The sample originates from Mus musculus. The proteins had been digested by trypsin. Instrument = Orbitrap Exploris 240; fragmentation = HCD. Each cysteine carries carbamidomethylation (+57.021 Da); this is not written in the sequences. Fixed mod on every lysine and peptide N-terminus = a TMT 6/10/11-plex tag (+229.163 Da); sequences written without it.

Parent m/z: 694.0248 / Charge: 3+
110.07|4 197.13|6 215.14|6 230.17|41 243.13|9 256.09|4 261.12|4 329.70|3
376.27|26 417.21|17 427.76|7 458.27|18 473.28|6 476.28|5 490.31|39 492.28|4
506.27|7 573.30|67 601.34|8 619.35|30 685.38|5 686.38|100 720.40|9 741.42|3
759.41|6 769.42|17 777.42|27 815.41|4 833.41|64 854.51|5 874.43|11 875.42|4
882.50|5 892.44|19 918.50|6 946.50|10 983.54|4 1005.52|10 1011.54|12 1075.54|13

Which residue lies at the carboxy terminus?
K, lysine.

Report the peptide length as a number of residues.
14 residues.

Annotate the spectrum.
- 215.14: int. LE-28
- 230.17: cleaved tag
- 243.13: int. LE
- 261.12: int. LM(ox)
- 376.27: y1
- 458.27: b2
- 473.28: y2-17
- 490.31: y2
- 573.30: b3
- 601.34: y3-18
- 619.35: y3
- 686.38: b4
- 720.40: y4
- 759.41: y5-18
- 769.42: b5-64
- 777.42: y5
- 815.41: b5-18
- 833.41: b5
- 874.43: y6-18
- 875.42: y6-17
- 882.50: b6-64
- 892.44: y6
- 918.50: a6
- 946.50: b6
- 1005.52: y7
- 1011.54: b7-64
- 1075.54: b7

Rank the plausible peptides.
LDN(deam)LM(ox)LELDGTENK [confident]

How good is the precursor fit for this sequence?
The mass error is -13.7 ppm, as the calculated m/z is 694.0343.

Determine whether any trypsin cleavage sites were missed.
There are none.

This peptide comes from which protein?
Gamma-enolase (Eno2, P17183), residues 90 to 103.